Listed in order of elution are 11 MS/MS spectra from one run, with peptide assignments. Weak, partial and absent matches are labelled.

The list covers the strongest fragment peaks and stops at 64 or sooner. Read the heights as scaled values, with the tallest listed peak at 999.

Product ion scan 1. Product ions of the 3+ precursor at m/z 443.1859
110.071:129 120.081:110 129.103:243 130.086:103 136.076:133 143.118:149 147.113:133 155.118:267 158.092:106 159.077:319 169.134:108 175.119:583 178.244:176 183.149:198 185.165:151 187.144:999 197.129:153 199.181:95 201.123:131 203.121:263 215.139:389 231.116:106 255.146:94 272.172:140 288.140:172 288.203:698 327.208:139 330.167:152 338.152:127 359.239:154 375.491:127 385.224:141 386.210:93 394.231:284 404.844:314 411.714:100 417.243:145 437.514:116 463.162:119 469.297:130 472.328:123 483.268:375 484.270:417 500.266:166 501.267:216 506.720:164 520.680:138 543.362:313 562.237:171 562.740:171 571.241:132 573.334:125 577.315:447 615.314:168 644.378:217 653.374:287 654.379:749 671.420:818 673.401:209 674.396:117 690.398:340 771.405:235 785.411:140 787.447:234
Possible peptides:
  DAEANLSGEDIR, carrying a calcium ion in place of two protons (+37.947 Da) at an undetermined site	uncertain, 40%
Ions assigned: 175.119: y1, 288.203: y2, 506.720: y9 2+, 338.152: y9 3+, 571.241: y10 2+, 404.844: y11 3+, 158.092: y1-NH3, 385.224: y3-H2O, 386.210: y3-NH3, 562.237: y10-H2O 2+, 562.740: y10-NH3 2+, 159.077: a2, 437.514: precursor-NH3 3+

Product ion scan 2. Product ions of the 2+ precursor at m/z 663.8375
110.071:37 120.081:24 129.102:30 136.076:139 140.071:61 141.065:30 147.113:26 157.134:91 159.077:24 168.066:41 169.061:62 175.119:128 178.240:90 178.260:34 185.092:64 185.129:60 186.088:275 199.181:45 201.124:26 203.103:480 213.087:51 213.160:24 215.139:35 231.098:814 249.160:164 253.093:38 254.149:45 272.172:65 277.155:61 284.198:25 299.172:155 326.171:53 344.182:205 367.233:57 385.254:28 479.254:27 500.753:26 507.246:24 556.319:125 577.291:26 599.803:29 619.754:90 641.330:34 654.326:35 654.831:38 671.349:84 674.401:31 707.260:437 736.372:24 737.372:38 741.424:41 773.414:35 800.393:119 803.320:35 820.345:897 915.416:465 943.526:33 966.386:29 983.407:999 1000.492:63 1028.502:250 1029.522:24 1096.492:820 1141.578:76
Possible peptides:
  ANLLDEN(+0.98)GNLPR	secure, 99%
Ions assigned: 175.119: y1, 272.172: y2, 385.254: y3, 556.319: y5, 671.349: y6, 800.393: y7, 915.416: y8, 1028.502: y9, 1141.578: y10, 186.088: b2, 299.172: b3, 654.326: y6-NH3, 169.061: b2-NH3, 654.831: precursor-H2O 2+

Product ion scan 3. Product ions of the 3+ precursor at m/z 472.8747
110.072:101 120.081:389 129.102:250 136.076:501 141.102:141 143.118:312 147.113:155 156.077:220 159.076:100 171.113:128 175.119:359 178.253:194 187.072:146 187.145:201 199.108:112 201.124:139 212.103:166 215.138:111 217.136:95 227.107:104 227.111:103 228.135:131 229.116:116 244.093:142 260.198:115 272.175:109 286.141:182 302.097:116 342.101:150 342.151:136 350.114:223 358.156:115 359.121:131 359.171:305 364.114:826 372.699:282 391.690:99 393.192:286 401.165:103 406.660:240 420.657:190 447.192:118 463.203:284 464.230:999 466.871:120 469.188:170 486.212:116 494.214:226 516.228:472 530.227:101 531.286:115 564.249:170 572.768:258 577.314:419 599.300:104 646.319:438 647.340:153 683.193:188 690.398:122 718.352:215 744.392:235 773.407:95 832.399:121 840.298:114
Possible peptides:
  SGQDATELIASMR, carrying a calcium ion in place of two protons (+37.947 Da) at an undetermined site	uncertain, 40%
Ions assigned: 175.119: y1, 393.192: y3, 464.230: y4, 577.314: y5, 690.398: y6, 466.871: precursor-H2O 3+

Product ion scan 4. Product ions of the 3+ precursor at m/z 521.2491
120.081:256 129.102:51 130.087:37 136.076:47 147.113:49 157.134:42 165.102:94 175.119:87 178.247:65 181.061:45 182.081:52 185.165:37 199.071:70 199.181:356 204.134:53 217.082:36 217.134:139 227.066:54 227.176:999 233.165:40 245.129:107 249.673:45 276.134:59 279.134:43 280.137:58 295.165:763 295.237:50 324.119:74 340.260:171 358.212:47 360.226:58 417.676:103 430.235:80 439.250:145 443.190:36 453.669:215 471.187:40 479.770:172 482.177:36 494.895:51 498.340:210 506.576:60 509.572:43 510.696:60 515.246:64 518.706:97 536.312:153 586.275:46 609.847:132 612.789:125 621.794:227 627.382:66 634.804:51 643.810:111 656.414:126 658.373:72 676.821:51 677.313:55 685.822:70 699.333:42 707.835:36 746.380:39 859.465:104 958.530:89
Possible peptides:
  FQAVSGYDGTPLLR and a calcium ion in place of two protons (+37.947 Da), position not fixed by the fragments	uncertain, 40%
Ions assigned: 175.119: y1, 498.340: y4, 249.673: y4 2+, 656.414: y6, 643.810: y12 2+, 707.835: y13 2+, 276.134: b2, 634.804: y12-H2O 2+, 699.333: y13-NH3 2+, 120.081: imm(F), 136.076: imm(Y)

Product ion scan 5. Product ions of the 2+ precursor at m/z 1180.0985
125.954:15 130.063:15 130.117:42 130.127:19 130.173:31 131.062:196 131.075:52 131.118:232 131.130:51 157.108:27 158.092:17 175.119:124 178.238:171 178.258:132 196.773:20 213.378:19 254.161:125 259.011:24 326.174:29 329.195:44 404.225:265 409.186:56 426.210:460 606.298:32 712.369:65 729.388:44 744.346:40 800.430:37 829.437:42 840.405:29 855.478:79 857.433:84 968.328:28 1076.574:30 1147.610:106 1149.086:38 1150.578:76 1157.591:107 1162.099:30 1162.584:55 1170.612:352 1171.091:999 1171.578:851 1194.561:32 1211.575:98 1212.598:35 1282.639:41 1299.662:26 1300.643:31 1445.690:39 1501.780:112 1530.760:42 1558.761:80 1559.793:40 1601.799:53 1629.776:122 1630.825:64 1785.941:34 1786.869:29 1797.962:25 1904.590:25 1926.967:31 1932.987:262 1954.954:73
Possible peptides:
  RPGDFGNLPAGEAYIAPVEGTAR as its M+1 isotope	secure, 99%
Ions assigned: 175.119: y1, 404.225: y4, 729.388: y7, 800.430: y8, 1076.574: y10, 1147.610: y11, 1501.780: y15, 1785.941: y18, 1932.987: y19, 254.161: b2, 426.210: b4, 744.346: b7, 857.433: b8, 1211.575: b12, 606.298: b12 2+, 1282.639: b13, 1445.690: b14, 1558.761: b15, 1629.776: b16, 1954.954: b19, 157.108: y1-H2O, 158.092: y1-NH3, 329.195: y3-H2O, 712.369: y7-NH3, 409.186: b4-NH3, 840.405: b8-NH3, 1194.561: b12-NH3, 829.437: a8, 1601.799: a16, 1926.967: a19, 1170.612: precursor-H2O 2+, 1171.091: precursor-NH3 2+

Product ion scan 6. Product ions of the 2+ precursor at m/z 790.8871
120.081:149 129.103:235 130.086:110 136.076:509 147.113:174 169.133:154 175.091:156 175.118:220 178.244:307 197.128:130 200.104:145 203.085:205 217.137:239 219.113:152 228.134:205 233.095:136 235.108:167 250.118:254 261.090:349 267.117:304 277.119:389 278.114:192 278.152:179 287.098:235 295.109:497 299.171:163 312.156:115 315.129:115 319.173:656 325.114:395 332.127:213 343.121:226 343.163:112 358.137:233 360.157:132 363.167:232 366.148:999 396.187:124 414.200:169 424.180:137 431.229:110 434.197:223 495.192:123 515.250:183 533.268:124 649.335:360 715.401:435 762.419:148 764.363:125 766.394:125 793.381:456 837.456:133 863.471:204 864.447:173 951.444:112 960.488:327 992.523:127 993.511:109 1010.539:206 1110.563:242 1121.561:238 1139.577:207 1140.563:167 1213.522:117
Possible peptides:
  DGT(-18.01)SVEFTIGSNIMK	outside chance, 30%
  D(-18.01)GTSVEFTIGSNIMK	outside chance, 30%
  DGTS(-18.01)VEFTIGSNIMK	outside chance, 25%
These differ only in where the modification sits.
Ions assigned (top candidate): 147.113: y1, 278.152: y2, 649.335: y6, 762.419: y7, 863.471: y8, 1010.539: y9, 1139.577: y10, 343.121: b4, 129.103: y1-H2O, 130.086: y1-NH3, 992.523: y9-H2O, 993.511: y9-NH3, 1121.561: y10-H2O, 325.114: b4-H2O, 424.180: b5-H2O, 315.129: a4, 120.081: imm(F)

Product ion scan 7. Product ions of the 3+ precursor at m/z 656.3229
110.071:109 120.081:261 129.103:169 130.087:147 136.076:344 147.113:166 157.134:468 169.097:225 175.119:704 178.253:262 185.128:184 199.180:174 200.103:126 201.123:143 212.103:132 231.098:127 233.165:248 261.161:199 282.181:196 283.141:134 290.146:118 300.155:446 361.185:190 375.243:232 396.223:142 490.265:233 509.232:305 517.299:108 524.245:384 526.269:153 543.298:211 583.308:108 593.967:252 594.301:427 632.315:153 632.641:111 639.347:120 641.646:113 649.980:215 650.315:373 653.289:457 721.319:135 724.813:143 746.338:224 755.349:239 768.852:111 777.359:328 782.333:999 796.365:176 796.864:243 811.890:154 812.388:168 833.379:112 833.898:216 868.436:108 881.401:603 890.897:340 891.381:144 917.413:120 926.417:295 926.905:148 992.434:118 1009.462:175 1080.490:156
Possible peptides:
  IFNPALTEAQVEEYADR as its M+1 isotope	probable, 95%
Ions assigned: 175.119: y1, 290.146: y2, 361.185: y3, 524.245: y4, 653.289: y5, 782.333: y6, 881.401: y7, 1009.462: y8, 1080.490: y9, 261.161: b2, 543.298: b5, 992.434: y8-NH3, 526.269: b5-NH3, 639.347: b6-NH3, 233.165: a2, 650.315: precursor-NH3 3+, 157.134: internal AL-CO, 169.097: internal PA, 185.128: internal AL, 200.103: internal AQ, 212.103: internal NP, 231.098: internal TE, 282.181: internal PAL, 283.141: internal NPA, 396.223: internal NPAL, 583.308: internal PALTEA, 120.081: imm(F), 136.076: imm(Y)

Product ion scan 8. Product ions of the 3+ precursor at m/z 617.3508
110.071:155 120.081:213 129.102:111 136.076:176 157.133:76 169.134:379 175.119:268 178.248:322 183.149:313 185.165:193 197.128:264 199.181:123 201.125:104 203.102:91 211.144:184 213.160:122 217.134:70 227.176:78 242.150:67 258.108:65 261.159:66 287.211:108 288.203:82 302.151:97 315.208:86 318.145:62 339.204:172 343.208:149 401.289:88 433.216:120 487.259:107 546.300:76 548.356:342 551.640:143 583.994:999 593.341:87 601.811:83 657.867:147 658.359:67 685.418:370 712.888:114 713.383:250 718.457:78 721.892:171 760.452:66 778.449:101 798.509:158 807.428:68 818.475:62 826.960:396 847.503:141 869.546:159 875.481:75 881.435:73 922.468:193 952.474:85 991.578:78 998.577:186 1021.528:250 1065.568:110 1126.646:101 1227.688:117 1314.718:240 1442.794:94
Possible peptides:
  VPPIQSTQEALHFILR as its M+1 isotope	secure, 99%
Ions assigned: 175.119: y1, 288.203: y2, 401.289: y3, 548.356: y4, 685.418: y5, 343.208: y5 2+, 798.509: y6, 869.546: y7, 998.577: y8, 1126.646: y9, 1227.688: y10, 1314.718: y11, 657.867: y11 2+, 1442.794: y12, 721.892: y12 2+, 826.960: y14 2+, 551.640: y14 3+, 875.481: y15 2+, 583.994: y15 3+, 197.128: b2, 712.888: y12-H2O 2+, 713.383: y12-NH3 2+, 169.134: a2, 183.149: internal PI-CO, 199.181: internal IL-CO, 211.144: internal PI, 227.176: internal IL, 242.150: internal IQ, 258.108: internal QE, 261.159: internal FI, 339.204: internal PIQ, 110.071: imm(H), 120.081: imm(F)

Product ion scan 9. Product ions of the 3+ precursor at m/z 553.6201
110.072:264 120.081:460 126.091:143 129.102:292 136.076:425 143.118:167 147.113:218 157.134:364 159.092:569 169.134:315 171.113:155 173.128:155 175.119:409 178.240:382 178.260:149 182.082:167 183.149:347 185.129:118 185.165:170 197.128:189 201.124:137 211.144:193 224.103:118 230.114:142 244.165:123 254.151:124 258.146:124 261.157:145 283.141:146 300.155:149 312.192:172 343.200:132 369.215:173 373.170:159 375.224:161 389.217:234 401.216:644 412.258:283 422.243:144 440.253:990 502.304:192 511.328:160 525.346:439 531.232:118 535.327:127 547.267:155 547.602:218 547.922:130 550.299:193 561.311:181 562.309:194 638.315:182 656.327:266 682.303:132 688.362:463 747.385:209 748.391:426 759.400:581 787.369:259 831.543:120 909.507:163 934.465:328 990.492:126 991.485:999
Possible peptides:
  ENLEK(+42.01)MLAGELGANK	probable, 90%
Ions assigned: 147.113: y1, 261.157: y2, 389.217: y4, 502.304: y5, 688.362: y7, 759.400: y8, 656.327: b5, 787.369: b6, 129.102: y1-H2O, 638.315: b5-H2O, 126.091: imm(K(ac)-NH3), 143.118: imm(K(ac))

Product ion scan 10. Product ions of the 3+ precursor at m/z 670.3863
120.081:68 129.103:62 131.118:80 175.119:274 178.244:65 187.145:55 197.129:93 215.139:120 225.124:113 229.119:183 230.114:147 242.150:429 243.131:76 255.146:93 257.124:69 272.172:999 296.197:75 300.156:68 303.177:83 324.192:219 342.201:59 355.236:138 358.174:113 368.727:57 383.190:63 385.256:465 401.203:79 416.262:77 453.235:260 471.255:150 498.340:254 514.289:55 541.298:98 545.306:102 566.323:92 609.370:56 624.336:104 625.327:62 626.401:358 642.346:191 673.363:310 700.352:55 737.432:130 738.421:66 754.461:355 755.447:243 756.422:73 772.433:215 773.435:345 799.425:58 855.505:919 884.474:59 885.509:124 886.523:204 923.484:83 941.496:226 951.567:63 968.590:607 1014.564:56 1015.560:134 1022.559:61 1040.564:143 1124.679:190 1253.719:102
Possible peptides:
  IQLADTLEGVITQQLLPR as its M+1 isotope	secure, 99%
Ions assigned: 175.119: y1, 272.172: y2, 385.256: y3, 498.340: y4, 626.401: y5, 754.461: y6, 855.505: y7, 968.590: y8, 1124.679: y10, 1253.719: y11, 242.150: b2, 355.236: b3, 541.298: b5, 642.346: b6, 884.474: b8, 941.496: b9, 1040.564: b10, 255.146: y2-NH3, 609.370: y5-NH3, 951.567: y8-NH3, 225.124: b2-NH3, 624.336: b6-H2O, 923.484: b9-H2O, 1022.559: b10-H2O, 187.145: internal TL-CO, 197.129: internal TL-H2O, 215.139: internal TL, 230.114: internal TQ, 257.124: internal QQ, 300.156: internal LAD, 358.174: internal TQQ, 401.203: internal LADT, 471.255: internal ITQQ

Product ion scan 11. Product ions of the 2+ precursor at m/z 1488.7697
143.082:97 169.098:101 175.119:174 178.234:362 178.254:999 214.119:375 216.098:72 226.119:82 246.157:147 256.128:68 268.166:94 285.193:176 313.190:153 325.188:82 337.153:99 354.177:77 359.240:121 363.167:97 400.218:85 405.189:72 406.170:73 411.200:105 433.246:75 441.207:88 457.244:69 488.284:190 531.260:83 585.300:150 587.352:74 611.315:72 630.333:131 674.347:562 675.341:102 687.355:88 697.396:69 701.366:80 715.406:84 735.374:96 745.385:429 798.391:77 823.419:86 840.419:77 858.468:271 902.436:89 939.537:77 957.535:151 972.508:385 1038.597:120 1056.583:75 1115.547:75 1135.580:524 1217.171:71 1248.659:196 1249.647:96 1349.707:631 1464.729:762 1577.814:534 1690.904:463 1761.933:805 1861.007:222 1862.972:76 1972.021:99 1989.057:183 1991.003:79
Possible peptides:
  AAAVSQGPASFQVALLDTLYNLAGEELAR as its M+1 isotope	probable, 90%
Ions assigned: 175.119: y1, 246.157: y2, 359.240: y3, 488.284: y4, 674.347: y6, 745.385: y7, 858.468: y8, 972.508: y9, 1135.580: y10, 1248.659: y11, 1349.707: y12, 1464.729: y13, 1577.814: y14, 1690.904: y15, 1761.933: y16, 1861.007: y17, 1989.057: y18, 143.082: b2, 214.119: b3, 313.190: b4, 400.218: b5, 585.300: b7, 840.419: b10, 1115.547: b12, 735.374: b9-H2O, 285.193: a4, 169.098: internal PA, 216.098: internal SQ, 226.119: internal GPA, 256.128: internal PAS, 354.177: internal QGPA, 363.167: internal SFQ, 531.260: internal PASFQ

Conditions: Organism: Moorella thermoacetica ATCC 39073. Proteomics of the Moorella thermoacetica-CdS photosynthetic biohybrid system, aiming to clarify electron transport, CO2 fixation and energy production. Experimental condition: strain: ATCC 39073. Protease: trypsin. Acquired on Orbitrap Fusion Lumos with HCD.